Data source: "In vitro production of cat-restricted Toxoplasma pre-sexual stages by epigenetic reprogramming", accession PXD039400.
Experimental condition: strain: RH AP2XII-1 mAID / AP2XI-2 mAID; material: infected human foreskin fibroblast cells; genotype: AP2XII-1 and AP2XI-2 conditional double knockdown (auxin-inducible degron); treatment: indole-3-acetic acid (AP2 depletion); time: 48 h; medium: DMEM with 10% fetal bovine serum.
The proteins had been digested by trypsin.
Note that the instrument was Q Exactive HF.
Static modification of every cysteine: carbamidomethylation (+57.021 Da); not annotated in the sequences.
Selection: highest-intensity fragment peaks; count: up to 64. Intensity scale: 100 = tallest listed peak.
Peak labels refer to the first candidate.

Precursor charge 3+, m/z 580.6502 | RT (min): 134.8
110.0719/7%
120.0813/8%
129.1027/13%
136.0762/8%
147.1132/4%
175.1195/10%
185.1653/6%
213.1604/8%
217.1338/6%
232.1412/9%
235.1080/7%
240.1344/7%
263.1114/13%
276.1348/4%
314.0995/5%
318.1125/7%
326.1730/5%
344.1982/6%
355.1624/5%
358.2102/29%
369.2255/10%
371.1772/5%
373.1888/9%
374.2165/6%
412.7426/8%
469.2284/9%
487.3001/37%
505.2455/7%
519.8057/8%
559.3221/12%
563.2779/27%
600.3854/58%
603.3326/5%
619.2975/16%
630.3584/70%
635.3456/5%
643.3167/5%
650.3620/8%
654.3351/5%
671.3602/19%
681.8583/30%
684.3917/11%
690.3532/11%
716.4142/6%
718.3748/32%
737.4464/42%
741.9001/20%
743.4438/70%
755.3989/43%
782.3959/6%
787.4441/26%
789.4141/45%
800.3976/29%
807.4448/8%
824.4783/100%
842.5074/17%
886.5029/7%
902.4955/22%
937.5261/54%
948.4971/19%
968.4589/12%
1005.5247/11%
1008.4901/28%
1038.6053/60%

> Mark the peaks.
110.0719: imm(H)
175.1195: y1
240.1344: b2-H2O
355.1624: b3-H2O
369.2255: y6++
374.2165: y3
412.7426: y7++
487.3001: y4
519.8057: y9++
600.3854: y5
684.3917: y12++
737.4464: y6
741.9001: y13++
807.4448: y7-NH3
824.4783: y7
1038.6053: y9

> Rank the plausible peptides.
EKDSELTLSHLLQAR [firm, 99%]
Likely co-fragmented peptide: EGMVIALVDGR (2+, m/z 580.31): y2 232.1412, b3 318.1125, y5 559.3221, y6 630.3584, y7 743.4438, y8 842.5074